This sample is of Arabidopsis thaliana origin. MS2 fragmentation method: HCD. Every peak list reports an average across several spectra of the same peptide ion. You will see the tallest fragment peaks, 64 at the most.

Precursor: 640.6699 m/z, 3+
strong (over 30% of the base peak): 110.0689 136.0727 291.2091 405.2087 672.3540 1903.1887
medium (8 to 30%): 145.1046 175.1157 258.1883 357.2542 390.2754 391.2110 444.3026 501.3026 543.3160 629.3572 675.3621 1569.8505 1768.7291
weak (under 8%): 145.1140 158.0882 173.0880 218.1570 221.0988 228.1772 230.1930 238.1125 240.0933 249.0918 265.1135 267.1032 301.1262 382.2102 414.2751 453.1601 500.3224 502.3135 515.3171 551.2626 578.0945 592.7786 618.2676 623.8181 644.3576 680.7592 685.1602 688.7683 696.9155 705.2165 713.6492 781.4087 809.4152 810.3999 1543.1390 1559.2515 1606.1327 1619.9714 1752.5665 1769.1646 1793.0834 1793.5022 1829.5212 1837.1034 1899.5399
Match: (itraq4)-IVGEEHYETAQ(deam)QVK(itraq4) - strong; alternatively (itraq4)-IVGEEHYETAQQ(deam)VK(itraq4) - very weak
Formula: C79[13C]6H134N20[15N]2O28
Backbone bonds with an ion: 9 of 13
Source protein: ATP synthase subunit beta, chloroplastic (atpB, P19366)
Location: 379-392
Order not fixed by the main ion series: Y7-E8, T9-Q12
Annotated peaks for the leading candidate:
H immonium	110.0689
Y immonium	136.0727
whole tag	145.1046
int TA	173.0880
a1	230.1930
int EH-18	249.0918
b1	258.1883
int EH	267.1032
y1	291.2091
int HY	301.1262
b2	357.2542
y2	390.2754
b6^2	405.2087
b3	414.2751
int GEEH	453.1601
y3-18	500.3224
y3-17	501.3026
y3-17 iso1	502.3135
a4	515.3171
b4	543.3160
b8^2	551.2626
b9-18^2	592.7786
y4-18	629.3572
a5	644.3576
b5	672.3540
a6	781.4087
b6	809.4152